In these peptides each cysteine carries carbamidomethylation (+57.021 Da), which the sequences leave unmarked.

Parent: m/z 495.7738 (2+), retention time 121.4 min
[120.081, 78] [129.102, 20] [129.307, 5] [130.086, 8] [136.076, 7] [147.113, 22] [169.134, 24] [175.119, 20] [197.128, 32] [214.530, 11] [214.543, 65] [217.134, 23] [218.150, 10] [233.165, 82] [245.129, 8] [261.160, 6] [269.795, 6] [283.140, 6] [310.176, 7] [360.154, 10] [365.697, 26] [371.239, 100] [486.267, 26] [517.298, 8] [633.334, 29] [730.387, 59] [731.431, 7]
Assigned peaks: 120.081 F immonium; 169.134 int. PV-CO; 175.119 y(1)+; 197.128 int. PV; 217.134 int. PF-CO; 233.165 a(2)+; 245.129 int. PF; 261.160 b(2)+; 360.154 int. PFD; 365.697 y(6)++; 371.239 y(3)+; 486.267 y(4)+; 633.334 y(5)+; 730.387 y(6)+
Peptide call: FIPFDPVR
Estimated probability: 99%
Other possibilities: none
Mods: none
Formula: C49H71N11O11
Theoretical neutral mass: 989.5335 Da
Share of listed intensity explained: 74%
Backbone bonds with an ion: 5 of 7
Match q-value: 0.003
From protein: Plasma-membrane proton-efflux P-type ATPase (NAMH_0768, B9L963)
Position in protein: 382-389
Precursor neutral mass: 989.533 Da

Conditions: Organism: Nautilia sp. PV-1. The sample: strain: PV-1; material: cells; genome: NZ_CP026530. Enzyme: trypsin. Which instrument? Q Exactive HF.